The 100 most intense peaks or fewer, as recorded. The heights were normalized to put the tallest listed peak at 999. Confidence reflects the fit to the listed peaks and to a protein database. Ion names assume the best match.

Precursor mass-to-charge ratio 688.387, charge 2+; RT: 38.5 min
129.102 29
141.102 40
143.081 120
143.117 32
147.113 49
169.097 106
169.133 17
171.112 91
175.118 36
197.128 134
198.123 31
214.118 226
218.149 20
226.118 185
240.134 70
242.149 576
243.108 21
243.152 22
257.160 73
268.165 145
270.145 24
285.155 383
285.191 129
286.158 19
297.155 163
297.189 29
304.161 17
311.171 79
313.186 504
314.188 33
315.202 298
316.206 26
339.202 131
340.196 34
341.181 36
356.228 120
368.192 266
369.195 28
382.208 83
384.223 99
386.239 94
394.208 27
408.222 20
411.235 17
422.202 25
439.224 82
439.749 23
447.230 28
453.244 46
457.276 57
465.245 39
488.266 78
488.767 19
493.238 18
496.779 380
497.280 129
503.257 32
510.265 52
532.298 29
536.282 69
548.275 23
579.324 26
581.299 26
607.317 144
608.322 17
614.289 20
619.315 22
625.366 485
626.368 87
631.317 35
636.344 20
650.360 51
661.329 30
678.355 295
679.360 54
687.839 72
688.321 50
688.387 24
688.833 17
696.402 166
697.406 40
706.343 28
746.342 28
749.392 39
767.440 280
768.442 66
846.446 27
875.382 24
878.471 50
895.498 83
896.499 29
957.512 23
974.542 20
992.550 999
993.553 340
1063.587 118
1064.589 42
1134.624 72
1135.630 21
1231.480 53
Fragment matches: 147.113 y1 | 218.149 y2 | 315.202 y3 | 386.239 y4 | 457.276 y5 | 625.366 y7 | 696.402 y8 | 767.440 y9 | 895.498 y10 | 992.550 y11 | 496.779 y11 2+ | 1063.587 y12 | 532.298 y12 2+ | 1134.624 y13 | 143.081 b2 | 242.149 b3 | 313.186 b4 | 384.223 b5 | 129.102 y1-H2O | 297.189 y3-H2O | 878.471 y10-NH3 | 488.266 y11-NH3 2+ | 285.191 a4 | 356.228 a5 | 688.387 precursor 2+ | 141.102 AP-CO internal | 143.117 AV-CO internal | 169.097 AP internal | 171.112 AV internal | 198.123 PQ-CO internal | 214.118 AAA internal | 226.118 PQ internal | 240.134 AAP internal | 297.155 APQ internal | 311.171 AAPA internal | 339.202 VAAP internal | 368.192 AAPQ internal | 408.222 PAAAP internal | 465.245 PQAAP internal | 536.282 PQAAPA internal | 243.152 b3 13C | 314.188 b4 13C | 316.206 y3 13C | 369.195 AAPQ internal 13C | 488.767 y11-NH3 2+ 13C | 497.280 y11 2+ 13C | 626.368 y7 13C | 697.406 y8 13C | 768.442 y9 13C | 896.499 y10 13C | 993.553 y11 13C | 1064.589 y12 13C | 1135.630 y13 13C
Top hit: AAVAAPQAAPAAAPAK (very strong, 99%)
Mods: none | Calculated mass: 1374.7619 Da | Intensity explained: 74% | Bonds covered: 13 of 15 | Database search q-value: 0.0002 | Observed mass: 1374.759 Da | Cleavage: one end was not made by the enzyme | Order not shown by the fragments: P10-A11

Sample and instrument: The biological material was derived from Marchantia polymorpha. Proteolytic enzyme: trypsin. How were the spectra acquired? On Orbitrap Exploris 480, using HCD.